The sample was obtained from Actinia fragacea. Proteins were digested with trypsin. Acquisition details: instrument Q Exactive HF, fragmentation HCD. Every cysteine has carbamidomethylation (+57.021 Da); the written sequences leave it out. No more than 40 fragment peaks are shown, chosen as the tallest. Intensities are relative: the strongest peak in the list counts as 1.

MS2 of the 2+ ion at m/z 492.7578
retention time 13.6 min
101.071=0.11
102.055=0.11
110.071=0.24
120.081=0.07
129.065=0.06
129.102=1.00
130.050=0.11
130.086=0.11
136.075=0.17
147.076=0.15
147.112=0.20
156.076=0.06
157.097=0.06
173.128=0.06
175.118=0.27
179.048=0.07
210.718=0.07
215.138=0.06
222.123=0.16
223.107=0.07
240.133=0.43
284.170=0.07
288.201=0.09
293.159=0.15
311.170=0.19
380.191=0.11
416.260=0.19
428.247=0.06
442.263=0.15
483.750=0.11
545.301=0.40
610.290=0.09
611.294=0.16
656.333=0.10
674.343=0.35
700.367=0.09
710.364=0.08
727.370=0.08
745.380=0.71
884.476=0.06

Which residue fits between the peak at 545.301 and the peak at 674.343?
A residue mass of 129.043, that of glutamate (E), matches the observed gap of 129.042.

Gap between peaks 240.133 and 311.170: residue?
The gap amounts to 71.037; the matching residue is alanine (A) at residue mass 71.037.

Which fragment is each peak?
101.071 (imm(Q)), 102.055 (imm(E)), 175.118 (y1), 222.123 (b2-H2O), 223.107 (b2-NH3), 240.133 (b2), 288.201 (y2), 293.159 (b3-H2O), 311.170 (b3), 416.260 (y3), 483.750 (precursor-H2O++), 545.301 (y4), 656.333 (y5-H2O), 674.343 (y5), 727.370 (y6-H2O), 745.380 (y6)

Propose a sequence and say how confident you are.
[-17.0265]-QKAEEQLR
Confidence in the match: almost certain

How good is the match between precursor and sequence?
The calculated m/z equals 492.7591; accordingly, the error equals -2.6 ppm.

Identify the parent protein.
Rootletin-like isoform X1 (LOC116290534, A0A6P8HCS5, Actinia tenebrosa), residues 402 to 409.

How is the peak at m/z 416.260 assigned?
The peak at m/z 416.260 is y3: the last 3 residues (QLR), charge 1+.